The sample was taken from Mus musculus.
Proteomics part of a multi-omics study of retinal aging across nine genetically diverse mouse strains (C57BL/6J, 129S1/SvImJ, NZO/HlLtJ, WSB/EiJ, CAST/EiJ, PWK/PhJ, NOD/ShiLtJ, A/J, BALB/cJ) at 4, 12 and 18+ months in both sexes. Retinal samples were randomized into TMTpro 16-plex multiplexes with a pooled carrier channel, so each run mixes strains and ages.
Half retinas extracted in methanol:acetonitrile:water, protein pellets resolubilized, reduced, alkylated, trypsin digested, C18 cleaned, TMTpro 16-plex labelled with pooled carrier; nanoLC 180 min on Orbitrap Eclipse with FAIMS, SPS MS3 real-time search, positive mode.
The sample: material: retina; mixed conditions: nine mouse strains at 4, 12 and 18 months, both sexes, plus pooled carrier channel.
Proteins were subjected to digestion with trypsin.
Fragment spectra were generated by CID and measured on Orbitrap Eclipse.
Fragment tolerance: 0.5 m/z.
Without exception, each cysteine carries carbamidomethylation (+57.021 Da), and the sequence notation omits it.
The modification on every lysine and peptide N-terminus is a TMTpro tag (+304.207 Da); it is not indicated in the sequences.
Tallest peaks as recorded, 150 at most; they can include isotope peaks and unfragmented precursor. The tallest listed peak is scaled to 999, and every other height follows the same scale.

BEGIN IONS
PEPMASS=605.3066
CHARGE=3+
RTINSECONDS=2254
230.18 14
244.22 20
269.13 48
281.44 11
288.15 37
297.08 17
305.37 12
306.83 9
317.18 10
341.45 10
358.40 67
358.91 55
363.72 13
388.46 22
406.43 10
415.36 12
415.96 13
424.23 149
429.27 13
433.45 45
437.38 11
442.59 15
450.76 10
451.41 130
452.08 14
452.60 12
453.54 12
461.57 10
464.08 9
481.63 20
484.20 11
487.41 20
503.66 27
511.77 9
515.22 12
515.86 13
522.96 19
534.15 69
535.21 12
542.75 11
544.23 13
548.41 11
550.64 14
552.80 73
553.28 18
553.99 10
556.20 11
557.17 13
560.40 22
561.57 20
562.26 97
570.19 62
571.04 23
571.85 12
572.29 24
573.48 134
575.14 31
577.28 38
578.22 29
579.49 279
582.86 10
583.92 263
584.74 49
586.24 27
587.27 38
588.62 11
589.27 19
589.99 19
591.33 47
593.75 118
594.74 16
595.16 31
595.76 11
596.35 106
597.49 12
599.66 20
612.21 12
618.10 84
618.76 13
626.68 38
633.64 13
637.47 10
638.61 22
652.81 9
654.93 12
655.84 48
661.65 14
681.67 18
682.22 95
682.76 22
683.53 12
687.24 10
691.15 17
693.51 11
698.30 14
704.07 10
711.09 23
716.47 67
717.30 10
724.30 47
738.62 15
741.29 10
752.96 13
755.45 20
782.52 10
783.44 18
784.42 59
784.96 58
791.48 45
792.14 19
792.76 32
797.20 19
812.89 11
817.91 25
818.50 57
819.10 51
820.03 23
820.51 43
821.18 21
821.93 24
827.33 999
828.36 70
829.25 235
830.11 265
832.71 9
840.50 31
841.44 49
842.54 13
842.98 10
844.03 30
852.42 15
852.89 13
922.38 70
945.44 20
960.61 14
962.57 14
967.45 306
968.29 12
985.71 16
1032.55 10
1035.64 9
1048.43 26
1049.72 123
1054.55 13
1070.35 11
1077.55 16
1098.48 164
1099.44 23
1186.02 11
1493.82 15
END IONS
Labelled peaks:
ion	m/z
b5	967.45
y2	579.49
b6	1098.48
y4++	424.23
y1	451.41
b8++	682.22
b7++	618.10
y3	716.47
b3	724.30
b6 M+1	1099.44
b5 M+1	968.29
y3 M+1	717.30
Peptide matches:
* QCMQDMHQK 99%
Mods: only the fixed ones; Calculated monoisotopic mass: 1812.8930 Da; Precursor error: +2.7 ppm; Explained intensity: 21%; Bond coverage: 5 of 8; Stretches of unproven order: Q1-M3, Q4-D5